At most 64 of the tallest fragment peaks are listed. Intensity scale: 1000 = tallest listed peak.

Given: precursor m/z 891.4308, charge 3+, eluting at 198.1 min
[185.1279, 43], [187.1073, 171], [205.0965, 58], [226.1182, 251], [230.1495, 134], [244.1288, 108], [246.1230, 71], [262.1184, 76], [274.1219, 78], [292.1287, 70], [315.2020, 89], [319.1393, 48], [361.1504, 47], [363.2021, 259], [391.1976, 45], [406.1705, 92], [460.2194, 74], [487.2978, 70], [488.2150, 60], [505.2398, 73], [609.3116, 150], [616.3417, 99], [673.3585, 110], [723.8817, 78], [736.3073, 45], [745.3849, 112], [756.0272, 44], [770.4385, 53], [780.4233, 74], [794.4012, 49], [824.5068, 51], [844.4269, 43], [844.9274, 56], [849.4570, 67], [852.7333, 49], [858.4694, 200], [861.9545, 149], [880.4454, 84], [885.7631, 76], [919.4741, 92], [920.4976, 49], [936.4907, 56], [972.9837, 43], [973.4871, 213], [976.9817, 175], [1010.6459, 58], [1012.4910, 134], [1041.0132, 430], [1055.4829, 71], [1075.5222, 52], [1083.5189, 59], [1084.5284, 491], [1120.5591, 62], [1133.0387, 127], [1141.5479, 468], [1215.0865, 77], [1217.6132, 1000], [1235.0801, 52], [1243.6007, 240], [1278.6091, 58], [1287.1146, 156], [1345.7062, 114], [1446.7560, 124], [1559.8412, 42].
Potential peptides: {"VSGFNSGADDYLTKPFDLEELQAR": 0.99}
PTMs: none
Calculated mass: 2671.2766 Da
Precursor mass error: -2.2 ppm
Share of listed intensity explained: 82%
Cleavages seen: 19 of 23
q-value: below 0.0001
Residues whose order the peaks leave open: G7-A8, L21-R24
Identified fragments:
  187.11 b2
  205.10 internal-GF
  226.12 b3-H2O
  230.15 internal-TK
  244.13 b3
  262.12 internal-FN
  292.13 internal-SGF
  319.14 internal-GFN
  363.20 a4
  391.20 b4
  406.17 internal-SGFN
  487.30 y4
  488.22 b5-NH3
  505.24 b5
  609.31 y10^2+
  616.34 y5
  673.36 y11^2+
  723.88 y12^2+
  745.38 y6
  780.42 y13^2+
  858.47 y7
  861.95 y14^2+
  885.76 p-NH3^3+
  919.47 y15^2+
  973.49 y8
  976.98 y16^2+
  1041.01 y18^2+
  1075.52 y19-H2O^2+
  1084.53 y19^2+
  1120.56 y9
  1133.04 y20-NH3^2+
  1141.55 y20^2+
  1215.09 y21^2+
  1217.61 y10
  1235.08 y22-NH3^2+
  1243.60 y22^2+
  1287.11 y23^2+
  1345.71 y11
  1446.76 y12
  1559.84 y13

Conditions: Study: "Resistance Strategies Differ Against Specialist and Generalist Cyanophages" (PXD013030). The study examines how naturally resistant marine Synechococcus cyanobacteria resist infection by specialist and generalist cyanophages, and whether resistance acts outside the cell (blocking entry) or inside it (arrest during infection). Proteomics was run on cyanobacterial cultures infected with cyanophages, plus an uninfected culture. Sample conditions: organism: Synechococcus; treatment: uninfected. Protein cleavage by trypsin. Mass spectrometer: Q Exactive. Fragmentation method: HCD.